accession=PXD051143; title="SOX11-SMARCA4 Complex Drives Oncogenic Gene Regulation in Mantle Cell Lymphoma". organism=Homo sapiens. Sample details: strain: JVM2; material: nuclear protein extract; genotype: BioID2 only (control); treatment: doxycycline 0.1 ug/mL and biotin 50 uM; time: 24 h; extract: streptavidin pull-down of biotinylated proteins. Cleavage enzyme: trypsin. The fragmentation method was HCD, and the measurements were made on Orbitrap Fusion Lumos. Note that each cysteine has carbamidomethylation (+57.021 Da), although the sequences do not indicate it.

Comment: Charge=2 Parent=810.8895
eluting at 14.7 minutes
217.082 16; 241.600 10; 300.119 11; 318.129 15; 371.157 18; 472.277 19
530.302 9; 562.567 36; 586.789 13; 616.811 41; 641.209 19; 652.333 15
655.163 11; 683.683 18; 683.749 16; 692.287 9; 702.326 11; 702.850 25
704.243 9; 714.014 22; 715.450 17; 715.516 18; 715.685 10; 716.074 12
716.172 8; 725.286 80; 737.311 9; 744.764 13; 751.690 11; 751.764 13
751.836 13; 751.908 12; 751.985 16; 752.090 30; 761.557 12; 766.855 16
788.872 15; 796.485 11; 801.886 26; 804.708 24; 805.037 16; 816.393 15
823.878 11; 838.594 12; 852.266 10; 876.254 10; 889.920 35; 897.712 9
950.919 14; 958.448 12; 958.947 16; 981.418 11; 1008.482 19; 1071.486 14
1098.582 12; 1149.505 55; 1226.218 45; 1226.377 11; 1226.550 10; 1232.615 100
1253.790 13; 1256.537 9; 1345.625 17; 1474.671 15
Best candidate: SETAPAETATPAPVEK and a sodium ion in place of a proton (+21.982 Da), position not fixed by the fragments
Probability: 0.40
Annotated peaks:
217.082,b2
300.119,b3-18
318.129,b3
371.157,b4-18
472.277,y4
616.811,y12(2+)
652.333,y13(2+)
702.850,y14(2+)
801.886,precursor-18(2+)
981.418,b10
1149.505,b12
1232.615,y12
1345.625,b14
1474.671,b15